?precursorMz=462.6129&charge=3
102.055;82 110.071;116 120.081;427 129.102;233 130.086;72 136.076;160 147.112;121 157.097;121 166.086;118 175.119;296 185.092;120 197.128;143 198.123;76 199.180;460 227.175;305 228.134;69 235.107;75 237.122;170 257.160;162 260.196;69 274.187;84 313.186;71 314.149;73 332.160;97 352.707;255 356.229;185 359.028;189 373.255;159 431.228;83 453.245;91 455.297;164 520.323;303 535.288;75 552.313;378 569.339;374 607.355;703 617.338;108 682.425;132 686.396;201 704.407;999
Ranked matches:
- KQVVNIPSFVVR (0.99)
Formula: C64H108N18O16
Monoisotopic mass: 1384.8191 Da
Precursor mass error: -1.6 ppm
Share of listed intensity explained: 68%
Backbone bonds with an ion: 10 of 11
Protein: Small ribosomal subunit protein uS4 (RpS9, P55935)
Position in protein: 140-151
Species: Drosophila melanogaster
Measured neutral mass: 1384.817 Da
Residues the ladder does not order: K1-Q2
Annotation:
102.055;82 [none] 110.071;116 [none] 120.081;427 [b2-18^2] 129.102;233 [none] 130.086;72 [none] 136.076;160 [none] 147.112;121 [none] 157.097;121 [internal-PS-28] 166.086;118 [none] 175.119;296 [y1] 185.092;120 [internal-PS] 197.128;143 [none] 198.123;76 [none] 199.180;460 [none] 227.175;305 [none] 228.134;69 [internal-QV] 235.107;75 [internal-SF] 237.122;170 [none] 257.160;162 [b2] 260.196;69 [none] 274.187;84 [y2] 313.186;71 [internal-VVN] 314.149;73 [internal-PSF-18] 332.160;97 [internal-PSF] 352.707;255 [y6^2] 356.229;185 [b3] 359.028;189 [none] 373.255;159 [y3] 431.228;83 [internal-PSFV] 453.245;91 [none] 455.297;164 [b4] 520.323;303 [y4] 535.288;75 [none] 552.313;378 [b5-17] 569.339;374 [b5] 607.355;703 [y5] 617.338;108 [none] 682.425;132 [b6] 686.396;201 [y6-18] 704.407;999 [y6]

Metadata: Biological source: Drosophila melanogaster. Protease: trypsin. Data were collected with HCD fragmentation on Q Exactive.